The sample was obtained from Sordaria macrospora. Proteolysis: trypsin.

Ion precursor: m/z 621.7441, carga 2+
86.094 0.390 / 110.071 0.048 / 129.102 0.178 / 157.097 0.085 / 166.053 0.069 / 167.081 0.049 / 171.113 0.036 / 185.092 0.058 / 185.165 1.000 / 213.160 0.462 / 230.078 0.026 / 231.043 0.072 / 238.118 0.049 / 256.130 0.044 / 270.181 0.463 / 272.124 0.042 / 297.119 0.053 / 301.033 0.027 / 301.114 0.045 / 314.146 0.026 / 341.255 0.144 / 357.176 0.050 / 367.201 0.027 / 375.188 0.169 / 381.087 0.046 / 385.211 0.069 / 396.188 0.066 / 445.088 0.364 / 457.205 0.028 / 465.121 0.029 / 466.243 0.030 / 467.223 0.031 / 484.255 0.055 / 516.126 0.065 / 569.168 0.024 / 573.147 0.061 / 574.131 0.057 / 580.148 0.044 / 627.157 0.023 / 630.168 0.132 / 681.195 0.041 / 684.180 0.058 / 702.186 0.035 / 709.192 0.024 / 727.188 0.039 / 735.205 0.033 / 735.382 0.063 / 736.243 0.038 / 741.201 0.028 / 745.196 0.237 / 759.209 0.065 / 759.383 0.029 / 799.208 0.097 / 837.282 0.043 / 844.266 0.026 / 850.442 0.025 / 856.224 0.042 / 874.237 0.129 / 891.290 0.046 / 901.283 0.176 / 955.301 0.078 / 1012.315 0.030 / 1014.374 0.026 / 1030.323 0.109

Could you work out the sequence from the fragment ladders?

With a charge of 2+, the precursor at m/z 621.7441 amounts to 1241.474 Da as a neutral molecule.

Series: y; read from: C-terminus; start: water plus a proton (19.018):
y1 166.053: +147.035 = M(+15.99)
y2 574.131: +408.078 = C(+305.07)
y 702.186: +128.055 = possibly Q, or A + G (order not shown)
y 759.209: +57.023 = G
y 874.237: +115.028 = D
y 1030.323: +156.086 = possibly R, or G + V (order not shown)
Gap from the last y ion to MH+: 212.16 = possibly L/I + V (order not shown)

b-ion ladder, read starting at the N-terminus, from a single proton (1.007):
b2 213.160: +212.153 = possibly L/I + V (order not shown)
b3 270.181: +57.021 = G

b 270.181 plus y 874.237 differs from the neutral mass plus two protons by 99.07 = V

Sequence with mass gaps: <gap 212.153>GVDG<gap 128.055>C(gsh)M(ox).

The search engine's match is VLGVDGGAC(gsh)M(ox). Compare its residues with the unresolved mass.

Gap 212.153 -> VL (212.152)
Gap 128.055 -> GA (128.059)
Total: 1241.473 Da calculated, 1241.474 Da from the precursor.

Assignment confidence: fairly confident
Matched peaks: a2 185.17, b3 270.18, b2 213.16, imm. L/I 86.09, int(GV-CO) 129.10, y6 874.24, y8 1030.32, int(GV) 157.10, y7-H2O 955.30, y1 166.05, y5 759.21, y4-H2O 684.18, y2 574.13, int(DGGA) 301.11, y6-H2O 856.22, int(GVD) 272.12, int(LG) 171.11, y4 702.19, y8-H2O 1012.32, int(DGG) 230.08, y3-H2O 627.16